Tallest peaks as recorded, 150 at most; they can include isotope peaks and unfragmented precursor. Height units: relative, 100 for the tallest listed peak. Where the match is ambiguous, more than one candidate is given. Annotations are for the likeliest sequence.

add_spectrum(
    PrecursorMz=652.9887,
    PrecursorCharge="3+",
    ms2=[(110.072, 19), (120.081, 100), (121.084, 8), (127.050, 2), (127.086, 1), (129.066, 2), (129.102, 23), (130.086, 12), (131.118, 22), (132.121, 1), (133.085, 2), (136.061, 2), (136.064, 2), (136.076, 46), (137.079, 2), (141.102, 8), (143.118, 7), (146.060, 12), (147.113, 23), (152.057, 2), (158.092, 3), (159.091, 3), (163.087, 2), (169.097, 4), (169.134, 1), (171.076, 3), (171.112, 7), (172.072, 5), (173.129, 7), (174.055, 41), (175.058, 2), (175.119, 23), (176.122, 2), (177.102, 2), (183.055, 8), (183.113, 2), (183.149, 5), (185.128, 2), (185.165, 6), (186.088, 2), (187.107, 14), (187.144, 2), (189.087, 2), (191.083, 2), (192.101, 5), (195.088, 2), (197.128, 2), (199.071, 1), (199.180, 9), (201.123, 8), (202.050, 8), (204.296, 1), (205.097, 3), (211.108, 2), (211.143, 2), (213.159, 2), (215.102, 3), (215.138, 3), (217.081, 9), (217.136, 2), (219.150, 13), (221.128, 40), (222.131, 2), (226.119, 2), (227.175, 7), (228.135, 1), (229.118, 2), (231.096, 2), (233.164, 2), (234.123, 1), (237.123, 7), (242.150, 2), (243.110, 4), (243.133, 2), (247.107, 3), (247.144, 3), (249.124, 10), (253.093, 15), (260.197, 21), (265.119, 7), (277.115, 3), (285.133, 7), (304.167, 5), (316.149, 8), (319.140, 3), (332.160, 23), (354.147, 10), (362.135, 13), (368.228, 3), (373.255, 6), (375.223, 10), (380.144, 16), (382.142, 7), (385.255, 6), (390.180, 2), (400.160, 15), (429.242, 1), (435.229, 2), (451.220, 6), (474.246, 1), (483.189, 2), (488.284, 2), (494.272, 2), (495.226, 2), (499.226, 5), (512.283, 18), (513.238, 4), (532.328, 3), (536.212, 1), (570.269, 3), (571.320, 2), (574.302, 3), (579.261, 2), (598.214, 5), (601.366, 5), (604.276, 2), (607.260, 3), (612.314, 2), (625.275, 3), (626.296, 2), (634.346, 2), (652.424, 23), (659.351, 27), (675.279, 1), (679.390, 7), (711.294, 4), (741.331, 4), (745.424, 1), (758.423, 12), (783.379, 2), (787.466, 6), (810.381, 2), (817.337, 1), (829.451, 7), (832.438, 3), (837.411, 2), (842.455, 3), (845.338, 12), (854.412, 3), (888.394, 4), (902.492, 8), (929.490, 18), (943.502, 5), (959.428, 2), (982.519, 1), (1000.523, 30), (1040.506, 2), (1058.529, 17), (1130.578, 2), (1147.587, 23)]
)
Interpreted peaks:
147.11,y1 +K
260.20,y2 +L
375.22,y3 +D
512.28,y4 +H
659.35,y5 +F
758.42,y6 +V
829.45,y7 +A
943.50,y8 +N
1000.52,y9 +G
1147.59,y10 +F
574.30,y10 2+
332.16,b2 +IW[+31.9898]
495.23,b3 +Y
711.29,b5 +TD
129.10,y1-H2O
130.09,y1-NH3
494.27,y4-H2O
982.52,y9-H2O
304.17,a2
243.11,int. GNA
316.15,int. TDV
319.14,int. FGN
362.14,int. YTD-H2O
380.14,int. YTD
390.18,int. FGNA
400.16,int. FHD
483.19,int. W[+31.9898]YT
598.21,int. W[+31.9898]YTD
110.07,H immonium
120.08,F immonium
136.08,Y immonium
159.09,W immonium
121.08,F immonium 13C
137.08,Y immonium 13C
Interpretation: IW[+31.9898]YTDVFGNAVFHDLK
Certainty: highly likely
Calculated monoisotopic mass: 1955.9418 Da; Mass error: +1.3 ppm; Matched intensity: 45%; Neutral mass: 1955.944 Da; Residues whose order the peaks leave open: I1-W2, T4-D5

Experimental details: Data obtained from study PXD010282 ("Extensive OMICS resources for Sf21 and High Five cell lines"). Organisms in this study: Spodoptera frugiperda and Trichoplusia ni. Sample details: strain: Sf21; material: cells; extract: tryptic peptides, high pH reversed-phase prefractionated; method: MaxQuant Andromeda peak list, HCD FTMS. The protein sample was treated with trypsin for digestion. The software merged each recognised isotope cluster into one peak at charge 1.